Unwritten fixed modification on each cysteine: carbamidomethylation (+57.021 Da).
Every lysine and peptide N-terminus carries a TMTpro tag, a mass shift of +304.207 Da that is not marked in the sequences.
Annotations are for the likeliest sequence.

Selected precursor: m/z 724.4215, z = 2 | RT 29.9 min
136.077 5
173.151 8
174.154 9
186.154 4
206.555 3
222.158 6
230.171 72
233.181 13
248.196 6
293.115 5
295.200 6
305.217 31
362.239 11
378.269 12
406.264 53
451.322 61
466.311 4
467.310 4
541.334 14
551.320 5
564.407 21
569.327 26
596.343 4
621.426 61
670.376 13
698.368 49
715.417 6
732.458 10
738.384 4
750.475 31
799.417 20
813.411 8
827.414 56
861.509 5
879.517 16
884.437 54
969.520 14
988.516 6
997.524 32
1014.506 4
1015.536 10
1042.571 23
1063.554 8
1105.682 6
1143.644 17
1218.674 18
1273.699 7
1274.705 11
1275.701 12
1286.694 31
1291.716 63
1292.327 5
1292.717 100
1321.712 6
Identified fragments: 451.322 is y1 | 564.407 is y2 | 621.426 is y3 | 750.475 is y4 | 879.517 is y5 | 1042.571 is y6 | 406.264 is b1 | 569.327 is b2 | 698.368 is b3 | 827.414 is b4 | 884.437 is b5 | 997.524 is b6 | 732.458 is y4-H2O | 861.509 is y5-H2O | 551.320 is b2-H2O | 378.269 is a1 | 541.334 is a2 | 670.376 is a3 | 799.417 is a4 | 969.520 is a6 | 715.417 is precursor-H2O++ | 293.115 is int. YE | 136.077 is imm. Y | 305.217 is whole tag
Ranked matches:
#1 TYEEGLK, 99%
Elemental formula: C53[13C]14H108N10[15N]4O20
Calculated monoisotopic mass: 1446.8215 Da
Intensity explained: 57%
Source protein: Stress-induced-phosphoprotein 1 (Stip1, Q60864)
Organism: Mus musculus
Precursor neutral mass: 1446.828 Da
Order not fixed by the main ion series: none

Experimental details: The origin of the sample is Mus musculus. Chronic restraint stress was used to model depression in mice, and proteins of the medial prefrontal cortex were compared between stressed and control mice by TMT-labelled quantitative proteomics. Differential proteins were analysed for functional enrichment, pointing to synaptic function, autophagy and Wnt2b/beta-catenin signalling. The sample: material: medial prefrontal cortex. Digestion was done with trypsin. The measurements were made on Orbitrap Fusion Lumos.